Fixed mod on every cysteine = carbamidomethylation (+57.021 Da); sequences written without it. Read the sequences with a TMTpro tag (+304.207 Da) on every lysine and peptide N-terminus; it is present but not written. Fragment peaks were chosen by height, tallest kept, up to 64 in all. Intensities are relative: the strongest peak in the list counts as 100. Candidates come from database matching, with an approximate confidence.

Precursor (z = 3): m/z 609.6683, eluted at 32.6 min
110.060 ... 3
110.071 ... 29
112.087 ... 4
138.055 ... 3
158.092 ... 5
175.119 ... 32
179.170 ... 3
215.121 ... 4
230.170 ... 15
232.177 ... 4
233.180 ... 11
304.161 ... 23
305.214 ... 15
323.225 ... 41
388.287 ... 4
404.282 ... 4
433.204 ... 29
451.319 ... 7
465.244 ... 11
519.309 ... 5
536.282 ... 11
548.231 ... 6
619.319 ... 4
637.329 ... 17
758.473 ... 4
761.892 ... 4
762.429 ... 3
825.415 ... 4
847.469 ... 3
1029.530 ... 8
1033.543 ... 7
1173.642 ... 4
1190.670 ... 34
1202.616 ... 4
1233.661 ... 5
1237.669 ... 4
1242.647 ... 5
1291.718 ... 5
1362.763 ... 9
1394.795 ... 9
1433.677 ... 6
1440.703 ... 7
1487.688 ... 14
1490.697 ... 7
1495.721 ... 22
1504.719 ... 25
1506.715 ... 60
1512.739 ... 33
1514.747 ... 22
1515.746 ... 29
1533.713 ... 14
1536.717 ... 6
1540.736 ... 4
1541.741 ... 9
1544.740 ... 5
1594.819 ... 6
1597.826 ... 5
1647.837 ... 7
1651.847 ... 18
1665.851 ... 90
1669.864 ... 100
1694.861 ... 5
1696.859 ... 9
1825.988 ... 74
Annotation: imm. R-NH3 112.09, y1-NH3 158.09, y1 175.12, y2 304.16, intact tag 305.21, y3 433.20, b1 465.24, b2 536.28, y4 548.23, b3-H2O 619.32, b3 637.33, internal PLKD 758.47, b8++ 762.43, b5 847.47, y7-NH3 1173.64, y7 1190.67, y8 1291.72, y9 1362.76, b7 1394.80
Candidate: CATPLKDEER
Probability correct: 99%
Modifications: only the fixed ones; Molecular formula: C65[13C]14H133N17[15N]4O25S; Calculated mass: 1825.9853 Da; Explained intensity: 23%; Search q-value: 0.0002; Neutral mass: 1825.983 Da; Order taken from the database: P4-L5

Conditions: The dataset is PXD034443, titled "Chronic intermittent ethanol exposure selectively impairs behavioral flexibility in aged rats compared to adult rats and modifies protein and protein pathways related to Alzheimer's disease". The sample material stems from Rattus norvegicus. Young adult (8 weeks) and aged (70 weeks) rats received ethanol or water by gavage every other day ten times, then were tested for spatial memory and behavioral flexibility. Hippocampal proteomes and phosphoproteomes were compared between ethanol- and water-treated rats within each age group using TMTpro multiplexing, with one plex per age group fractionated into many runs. Recorded for this sample: material: hippocampus; time: aged (70 weeks old at start); tmt mix: ethanol gavage and water gavage rats; fraction: 23. The enzyme used for digestion was trypsin. Note that the instrument was Q Exactive HF.